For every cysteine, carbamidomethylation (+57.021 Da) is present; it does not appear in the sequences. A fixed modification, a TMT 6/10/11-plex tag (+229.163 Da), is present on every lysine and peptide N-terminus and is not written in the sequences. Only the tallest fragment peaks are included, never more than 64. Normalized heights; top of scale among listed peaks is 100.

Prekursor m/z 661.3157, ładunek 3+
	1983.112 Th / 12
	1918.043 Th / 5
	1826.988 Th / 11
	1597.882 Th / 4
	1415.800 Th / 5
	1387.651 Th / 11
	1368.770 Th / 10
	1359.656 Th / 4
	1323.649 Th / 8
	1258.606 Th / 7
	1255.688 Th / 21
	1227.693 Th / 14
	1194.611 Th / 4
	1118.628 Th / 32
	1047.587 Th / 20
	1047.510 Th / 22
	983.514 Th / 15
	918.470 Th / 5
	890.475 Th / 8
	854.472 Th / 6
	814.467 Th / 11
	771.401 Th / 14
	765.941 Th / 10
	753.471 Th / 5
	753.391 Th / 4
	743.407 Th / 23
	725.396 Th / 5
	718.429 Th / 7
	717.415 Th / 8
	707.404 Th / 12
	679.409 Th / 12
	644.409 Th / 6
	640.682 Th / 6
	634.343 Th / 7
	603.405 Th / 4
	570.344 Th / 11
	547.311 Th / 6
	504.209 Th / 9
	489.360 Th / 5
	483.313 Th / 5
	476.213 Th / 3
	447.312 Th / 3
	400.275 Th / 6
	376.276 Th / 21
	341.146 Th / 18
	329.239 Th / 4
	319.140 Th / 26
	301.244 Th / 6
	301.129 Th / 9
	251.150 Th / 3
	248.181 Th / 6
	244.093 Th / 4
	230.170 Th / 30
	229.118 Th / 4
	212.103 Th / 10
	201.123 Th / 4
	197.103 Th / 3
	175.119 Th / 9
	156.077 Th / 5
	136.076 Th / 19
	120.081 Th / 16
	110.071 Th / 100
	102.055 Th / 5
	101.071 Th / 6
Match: VAM[Oxidation]SHFEPNEYIHY
Estimated probability: 99%
Modified residues: oxidation on M3
Calculated mass: 1980.9243 Da
Error: +0.5 ppm
Explained intensity: 59%
Bond coverage: 10 of 13
Source protein: Aconitate hydratase, mitochondrial (ACO2, Q99798)
Position in protein: 32-45
Taxon: Homo sapiens
Neutral mass: 1980.925 Da
Specificity: one end was not made by the enzyme
Order not shown by the fragments: P8-N9, Y11-I12, H13-Y14
Fragment ions:
	1983.112 Th / 12 ?
	1918.043 Th / 5 ?
	1826.988 Th / 11 ?
	1597.882 Th / 4 ?
	1415.800 Th / 5 ?
	1387.651 Th / 11 b10
	1368.770 Th / 10 ?
	1359.656 Th / 4 a10
	1323.649 Th / 8 b10-CH4SO
	1258.606 Th / 7 b9
	1255.688 Th / 21 ?
	1227.693 Th / 14 ?
	1194.611 Th / 4 b9-CH4SO
	1118.628 Th / 32 ?
	1047.587 Th / 20 ?
	1047.510 Th / 22 b7
	983.514 Th / 15 b7-CH4SO
	918.470 Th / 5 b6
	890.475 Th / 8 a6
	854.472 Th / 6 b6-CH4SO
	814.467 Th / 11 ?
	771.401 Th / 14 b5
	765.941 Th / 10 ?
	753.471 Th / 5 ?
	753.391 Th / 4 b5-H2O
	743.407 Th / 23 a5
	725.396 Th / 5 ?
	718.429 Th / 7 ?
	717.415 Th / 8 ?
	707.404 Th / 12 b5-CH4SO
	679.409 Th / 12 ?
	644.409 Th / 6 ?
	640.682 Th / 6 ?
	634.343 Th / 7 b4
	603.405 Th / 4 ?
	570.344 Th / 11 b4-CH4SO
	547.311 Th / 6 b3
	504.209 Th / 9 int PNEY
	489.360 Th / 5 ?
	483.313 Th / 5 b3-CH4SO
	476.213 Th / 3 ?
	447.312 Th / 3 ?
	400.275 Th / 6 b2
	376.276 Th / 21 ?
	341.146 Th / 18 int EPN
	329.239 Th / 4 b1
	319.140 Th / 26 y2
	301.244 Th / 6 a1
	301.129 Th / 9 y2-H2O
	251.150 Th / 3 ?
	248.181 Th / 6 ?
	244.093 Th / 4 ?
	230.170 Th / 30 cleaved tag
	229.118 Th / 4 ?
	212.103 Th / 10 ?
	201.123 Th / 4 ?
	197.103 Th / 3 ?
	175.119 Th / 9 ?
	156.077 Th / 5 ?
	136.076 Th / 19 Imm-Y
	120.081 Th / 16 Imm-F
	110.071 Th / 100 Imm-H
	102.055 Th / 5 Imm-E
	101.071 Th / 6 ?

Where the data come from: Organism: Homo sapiens. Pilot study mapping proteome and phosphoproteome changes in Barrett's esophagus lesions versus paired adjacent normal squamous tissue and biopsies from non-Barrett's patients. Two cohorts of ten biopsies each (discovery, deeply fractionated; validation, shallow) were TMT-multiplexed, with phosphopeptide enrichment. The sample: material: esophageal biopsy; multiplexed: Barrett's esophagus, paired adjacent normal and non-Barrett's control biopsies. Peptides were produced with trypsin as the protease. Run on Q Exactive HF-X. Fragment peaks have been charge-reduced to 1+ wherever their charge could be determined.